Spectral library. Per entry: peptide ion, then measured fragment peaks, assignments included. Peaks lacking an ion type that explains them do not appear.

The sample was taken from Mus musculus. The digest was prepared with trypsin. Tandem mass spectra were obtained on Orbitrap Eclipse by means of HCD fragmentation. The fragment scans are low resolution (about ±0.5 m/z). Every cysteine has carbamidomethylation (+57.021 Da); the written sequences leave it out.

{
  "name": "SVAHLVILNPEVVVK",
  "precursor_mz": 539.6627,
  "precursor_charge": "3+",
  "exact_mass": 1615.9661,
  "mass": [335.9, 490.3, 508.3, 555.4, 607.3, 637.1, 670.4, 671.3, 680.5, 686.2, 720.6, 784.6, 833.5, 897.5],
  "y": [56, 25, 28, 15, 57, 64, 84, 21, 14, 58, 100, 41, 22, 14],
  "annotation": ["y6²⁺", "b5-H2O", "b5", "y10²⁺ or y5-H2O", "b6", "b12²⁺", "y6", "y6 13C", "y12²⁺", "b13²⁺", "b7", "y7", "b8", "y8"]
}
Posterior probability: 99%

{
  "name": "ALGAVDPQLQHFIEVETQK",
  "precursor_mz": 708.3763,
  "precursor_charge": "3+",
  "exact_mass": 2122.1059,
  "mass": [185.2, 242.1, 313.3, 702.4, 733.3, 799.1, 846.4, 847.3, 856.8, 865.5, 906.2, 941.6, 970.1],
  "y": [17, 18, 10, 11, 6, 100, 11, 6, 28, 8, 31, 12, 47],
  "annotation": ["b2", "b3", "b4", "precursor-H2O³⁺", "y6", "y13²⁺", "y7", "y7 13C", "y14²⁺", "b9", "y15²⁺", "y16²⁺", "y17²⁺"]
}
Posterior probability: 99%

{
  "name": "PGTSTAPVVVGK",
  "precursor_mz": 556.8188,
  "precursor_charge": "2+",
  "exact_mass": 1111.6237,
  "mass": [204.2, 256.1, 303.3, 343.2, 402.2, 426.2, 444.3, 515.3, 547.9, 598.5, 669.5, 711.5, 752.5, 770.5, 810.4, 857.5, 909.5, 958.6, 1015.5],
  "y": [44, 27, 28, 13, 11, 12, 10, 10, 100, 52, 30, 12, 10, 31, 21, 31, 14, 25, 62],
  "annotation": ["y2", "b3", "y3", "b4", "y4", "b5-H2O", "b5", "b6", "precursor-H2O²⁺", "y6", "y7", "b8", "y8-H2O", "y8", "b9", "y9", "b10", "y10", "y11"]
}
Posterior probability: 99%